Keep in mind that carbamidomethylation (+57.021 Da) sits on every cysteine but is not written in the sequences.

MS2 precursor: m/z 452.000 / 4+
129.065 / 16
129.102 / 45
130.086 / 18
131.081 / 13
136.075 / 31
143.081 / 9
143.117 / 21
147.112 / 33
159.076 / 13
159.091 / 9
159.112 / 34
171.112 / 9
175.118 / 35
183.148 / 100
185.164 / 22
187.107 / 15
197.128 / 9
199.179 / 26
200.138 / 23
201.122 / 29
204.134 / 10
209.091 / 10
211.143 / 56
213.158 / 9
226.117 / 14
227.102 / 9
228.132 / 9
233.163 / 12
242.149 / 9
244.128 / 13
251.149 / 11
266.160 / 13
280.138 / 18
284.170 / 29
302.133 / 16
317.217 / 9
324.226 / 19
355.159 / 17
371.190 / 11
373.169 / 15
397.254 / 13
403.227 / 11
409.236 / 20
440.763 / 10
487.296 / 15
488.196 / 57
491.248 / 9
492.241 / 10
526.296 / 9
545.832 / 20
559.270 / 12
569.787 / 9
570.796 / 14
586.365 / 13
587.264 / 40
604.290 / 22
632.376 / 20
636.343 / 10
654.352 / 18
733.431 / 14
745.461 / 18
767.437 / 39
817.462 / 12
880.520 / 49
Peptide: DKEDVQPIILQELHK (very high)
Calculated monoisotopic mass: 1803.9731 Da
Intensity explained: 40%
Cleavages seen: 12 of 14
Ion assignments: 488.196: b4; 880.520: y7; 129.102: y1-H2O; 587.264: b5; 767.437: y6; 147.112: y1; 284.170: y2; 545.832: y9^2; 324.226: PII internal; 130.086: y1-NH3; 654.352: y5; 355.159: b3-H2O; 373.169: b3; 226.117: b2-H2O; 244.128: b2; 397.254: y3; 266.160: y2-H2O; 559.270: a5; 371.190: LQE internal; 636.343: y5-H2O; 440.763: y7^2; 526.296: y4; 227.102: b2-NH3

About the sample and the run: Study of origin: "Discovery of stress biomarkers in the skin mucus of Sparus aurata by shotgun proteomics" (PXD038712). Sample organism: Sparus aurata. Sample details: material: skin mucus; treatment: hypoxia. Digestion: trypsin. Instrument of acquisition: Q Exactive.